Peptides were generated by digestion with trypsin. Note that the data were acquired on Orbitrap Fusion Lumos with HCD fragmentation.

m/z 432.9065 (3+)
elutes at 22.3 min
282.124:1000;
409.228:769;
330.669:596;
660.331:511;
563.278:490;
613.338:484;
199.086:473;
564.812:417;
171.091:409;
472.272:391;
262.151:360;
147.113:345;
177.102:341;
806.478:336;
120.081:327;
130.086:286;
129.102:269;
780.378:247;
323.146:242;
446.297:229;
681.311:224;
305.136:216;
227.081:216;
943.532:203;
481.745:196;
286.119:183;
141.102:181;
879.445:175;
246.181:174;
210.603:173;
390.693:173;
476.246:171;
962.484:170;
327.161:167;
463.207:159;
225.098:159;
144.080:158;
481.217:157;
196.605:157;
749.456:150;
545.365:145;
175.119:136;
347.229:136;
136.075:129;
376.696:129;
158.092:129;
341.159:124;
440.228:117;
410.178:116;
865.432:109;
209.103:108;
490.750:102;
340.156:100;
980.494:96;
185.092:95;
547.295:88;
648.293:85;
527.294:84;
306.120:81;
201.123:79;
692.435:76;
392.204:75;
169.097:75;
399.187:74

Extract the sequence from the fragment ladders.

The precursor appears at m/z 432.9065 with charge 3+; its neutral mass is 1295.698 Da.

The y ladder begins at 19.018 (water plus a proton) and is read from the C-terminus:
y1 147.113: +128.095 = K
y2 246.181: +99.068 = V
y3 347.229: +101.048 = T
y4 446.297: +99.068 = V
y5 545.365: +99.068 = V
y6 692.435: +147.070 = F
y7 749.456: +57.021 = G
y8 806.478: +57.022 = G
y9 943.532: +137.054 = H
From the final y ion to the whole peptide (MH+): 353.17 = a stretch of undetermined residues

These steps get as far as <353.17>HGGFVVTVK, leaving the gaps open.

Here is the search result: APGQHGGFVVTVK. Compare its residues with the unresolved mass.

- APGQ: calculated 353.170, observed 353.17
The whole peptide comes to 1295.699 Da, against 1295.698 measured.

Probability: 0.99
Annotated peaks: 409.228 (y12(3+)), 613.338 (y12(2+)), 564.812 (y11(2+)), 472.272 (y9(2+)), 147.113 (y1), 806.478 (y8), 120.081 (immonium F), 130.086 (y1-17), 129.102 (y1-18), 323.146 (internal GQH), 446.297 (y4), 943.532 (y9), 141.102 (a2), 246.181 (y2), 749.456 (y7), 545.365 (y5), 347.229 (y3), 527.294 (y10-18(2+)), 692.435 (y6), 169.097 (b2)